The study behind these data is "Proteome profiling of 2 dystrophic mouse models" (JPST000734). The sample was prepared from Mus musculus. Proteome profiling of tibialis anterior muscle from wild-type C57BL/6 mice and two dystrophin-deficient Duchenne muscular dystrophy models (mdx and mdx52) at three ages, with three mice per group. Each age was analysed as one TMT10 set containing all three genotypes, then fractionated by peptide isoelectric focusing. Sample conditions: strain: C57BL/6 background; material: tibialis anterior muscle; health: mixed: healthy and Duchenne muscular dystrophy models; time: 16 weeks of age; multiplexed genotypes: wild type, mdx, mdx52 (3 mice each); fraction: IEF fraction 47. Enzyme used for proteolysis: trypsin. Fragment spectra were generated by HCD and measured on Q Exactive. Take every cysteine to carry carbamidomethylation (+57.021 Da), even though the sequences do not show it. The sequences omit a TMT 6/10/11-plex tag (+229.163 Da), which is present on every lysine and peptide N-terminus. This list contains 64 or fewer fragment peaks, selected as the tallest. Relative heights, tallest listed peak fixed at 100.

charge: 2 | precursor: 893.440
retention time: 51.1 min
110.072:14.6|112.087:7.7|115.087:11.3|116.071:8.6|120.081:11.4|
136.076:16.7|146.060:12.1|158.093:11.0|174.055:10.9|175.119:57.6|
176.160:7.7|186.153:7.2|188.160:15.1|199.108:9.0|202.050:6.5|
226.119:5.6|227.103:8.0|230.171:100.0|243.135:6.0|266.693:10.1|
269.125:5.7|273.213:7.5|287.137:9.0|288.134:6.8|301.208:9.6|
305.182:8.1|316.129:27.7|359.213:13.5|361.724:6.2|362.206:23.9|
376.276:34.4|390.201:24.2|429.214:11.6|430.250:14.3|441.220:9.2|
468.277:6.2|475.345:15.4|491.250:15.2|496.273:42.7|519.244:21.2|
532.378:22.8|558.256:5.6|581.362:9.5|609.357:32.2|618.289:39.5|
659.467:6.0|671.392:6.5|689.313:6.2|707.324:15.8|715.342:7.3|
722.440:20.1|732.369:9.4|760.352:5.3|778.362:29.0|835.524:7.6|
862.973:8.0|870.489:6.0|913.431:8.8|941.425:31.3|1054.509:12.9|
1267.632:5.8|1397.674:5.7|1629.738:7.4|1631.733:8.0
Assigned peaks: 230.17 is tag ion, 175.12 is y1, 618.29 is y4-NH3, 941.43 is b6, 778.36 is b5, 390.20 is b1, 362.21 is a1, 519.24 is b2, 136.08 is immonium Y, 707.32 is b4, 491.25 is a2, 1054.51 is b7, 429.21 is int. LPW[Dioxidation], 158.09 is y1-NH3, 732.37 is y5, 287.14 is y2-NH3, 913.43 is a6, 112.09 is immonium R-NH3, 715.34 is y5-NH3, 689.31 is b4-H2O, 1267.63 is y10, 558.26 is int. PW[Dioxidation]LE, 760.35 is b5-H2O
Peptide call: CETSAYLPW[Dioxidation]LER (high, 85%); else none of these (very low, 15%)
PTMs: dioxidation on W9
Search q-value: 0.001
Species: Mus musculus
Precursor neutral mass: 1784.865 Da